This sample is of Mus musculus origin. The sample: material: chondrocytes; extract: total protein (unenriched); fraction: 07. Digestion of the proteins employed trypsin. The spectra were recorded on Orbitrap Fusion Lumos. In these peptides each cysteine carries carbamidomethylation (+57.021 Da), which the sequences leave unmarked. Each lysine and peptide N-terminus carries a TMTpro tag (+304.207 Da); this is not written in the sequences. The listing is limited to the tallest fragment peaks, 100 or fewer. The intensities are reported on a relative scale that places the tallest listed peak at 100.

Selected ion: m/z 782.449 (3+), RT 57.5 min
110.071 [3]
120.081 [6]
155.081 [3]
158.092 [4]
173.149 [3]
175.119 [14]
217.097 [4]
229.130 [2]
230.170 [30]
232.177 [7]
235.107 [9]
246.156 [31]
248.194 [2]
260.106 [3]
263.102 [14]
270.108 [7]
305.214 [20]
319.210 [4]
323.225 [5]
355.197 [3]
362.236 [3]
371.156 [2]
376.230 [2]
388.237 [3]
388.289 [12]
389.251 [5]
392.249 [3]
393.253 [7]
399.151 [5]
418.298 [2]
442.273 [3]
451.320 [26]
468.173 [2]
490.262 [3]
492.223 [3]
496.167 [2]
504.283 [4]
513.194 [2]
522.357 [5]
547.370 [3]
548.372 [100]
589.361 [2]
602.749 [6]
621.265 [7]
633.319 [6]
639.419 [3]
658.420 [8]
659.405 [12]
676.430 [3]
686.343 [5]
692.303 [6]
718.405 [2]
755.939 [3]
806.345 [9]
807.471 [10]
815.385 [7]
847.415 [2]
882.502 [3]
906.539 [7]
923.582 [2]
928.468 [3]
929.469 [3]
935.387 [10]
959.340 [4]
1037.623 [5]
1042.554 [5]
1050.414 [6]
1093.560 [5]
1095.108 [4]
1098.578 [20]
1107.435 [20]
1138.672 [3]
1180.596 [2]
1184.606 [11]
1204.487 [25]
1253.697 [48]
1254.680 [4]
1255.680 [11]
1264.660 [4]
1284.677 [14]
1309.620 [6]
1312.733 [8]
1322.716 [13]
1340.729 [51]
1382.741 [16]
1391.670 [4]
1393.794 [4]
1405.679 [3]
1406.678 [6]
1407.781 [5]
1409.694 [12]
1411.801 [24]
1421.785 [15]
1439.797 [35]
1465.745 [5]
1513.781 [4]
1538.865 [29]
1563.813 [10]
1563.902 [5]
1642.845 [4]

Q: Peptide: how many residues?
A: Number of residues: 13.

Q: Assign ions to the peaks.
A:
305.214,tag ion
362.236,b1
451.320,y1
548.372,y2
658.420,y3-H2O
659.405,y3-NH3
676.430,y3
807.471,y4
906.539,y5
923.582,b3
1037.623,b4
1138.672,b5
1253.697,b6
1312.733,a7
1322.716,b7-H2O
1340.729,b7
1411.801,a8
1421.785,b8-H2O
1439.797,b8
1538.865,b9

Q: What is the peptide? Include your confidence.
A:
#1 GKENTDSVVMQPK - near certain

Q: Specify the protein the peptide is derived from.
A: CCAAT/enhancer-binding protein zeta (Cebpz, P53569), residues 770 to 782.

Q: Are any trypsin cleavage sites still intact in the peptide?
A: Cleavage did not occur after K2; the total is 1.